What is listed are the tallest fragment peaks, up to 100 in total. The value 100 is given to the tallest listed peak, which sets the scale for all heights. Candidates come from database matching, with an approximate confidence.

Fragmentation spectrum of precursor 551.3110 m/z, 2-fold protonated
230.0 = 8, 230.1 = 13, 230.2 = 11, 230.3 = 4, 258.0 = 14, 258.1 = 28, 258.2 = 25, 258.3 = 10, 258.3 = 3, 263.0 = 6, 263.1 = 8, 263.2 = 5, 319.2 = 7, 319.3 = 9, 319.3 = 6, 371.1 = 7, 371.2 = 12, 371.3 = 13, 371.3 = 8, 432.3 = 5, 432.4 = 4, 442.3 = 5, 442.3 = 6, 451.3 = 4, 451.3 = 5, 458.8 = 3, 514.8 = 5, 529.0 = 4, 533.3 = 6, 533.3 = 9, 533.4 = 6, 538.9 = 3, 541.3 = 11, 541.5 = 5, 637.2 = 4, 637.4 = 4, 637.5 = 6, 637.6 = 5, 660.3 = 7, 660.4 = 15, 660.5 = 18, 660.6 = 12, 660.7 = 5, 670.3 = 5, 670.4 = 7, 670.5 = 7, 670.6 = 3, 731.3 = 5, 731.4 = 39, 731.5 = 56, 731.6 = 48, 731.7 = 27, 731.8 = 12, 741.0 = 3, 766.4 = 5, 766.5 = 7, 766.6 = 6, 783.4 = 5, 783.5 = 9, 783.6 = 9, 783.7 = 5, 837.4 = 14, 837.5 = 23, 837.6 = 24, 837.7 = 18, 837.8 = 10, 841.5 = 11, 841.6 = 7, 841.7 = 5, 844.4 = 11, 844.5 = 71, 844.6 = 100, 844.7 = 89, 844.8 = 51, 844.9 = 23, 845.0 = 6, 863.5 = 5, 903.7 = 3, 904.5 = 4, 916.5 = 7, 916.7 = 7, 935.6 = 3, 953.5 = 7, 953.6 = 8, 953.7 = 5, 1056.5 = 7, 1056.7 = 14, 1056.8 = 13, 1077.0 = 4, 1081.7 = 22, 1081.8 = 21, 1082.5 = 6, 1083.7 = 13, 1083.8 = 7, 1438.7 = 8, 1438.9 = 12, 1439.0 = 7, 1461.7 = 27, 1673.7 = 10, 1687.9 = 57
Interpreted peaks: 230.2 a2+ | 258.1 b2+ | 319.3 y3+ | 371.3 b3+ | 432.3 y4+ | 442.3 b4+ | 660.5 y6+ | 670.4 b6+ | 731.5 y7+ | 783.6 b7+ | 844.6 y8+
Leading candidate: AE[+57.0215]IADLLATK
Confidence in the match: very low
Next best: [+57.0215]-AEIADLLATK (very low)
The site of the modification is ambiguous.
Precursor neutral mass: 1100.607 Da

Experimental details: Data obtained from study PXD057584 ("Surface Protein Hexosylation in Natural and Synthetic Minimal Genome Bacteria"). Species listed for the study: Mycoplasmoides genitalium G37 and Mycoplasma mycoides subsp. capri str. GM12. Experimental condition: strain: JCVI-Syn3A; material: membrane-enriched cell fraction; genotype: synthetic minimal genome; medium: SP4 medium with 3 mg/mL maltose; time: stationary phase; extract: trypsin/Lys-C digest, C18 cleanup. Protein digestion was performed with trypsin. Data were collected on LTQ Orbitrap Velos Pro. Expect fragment mass errors of up to 0.5 m/z.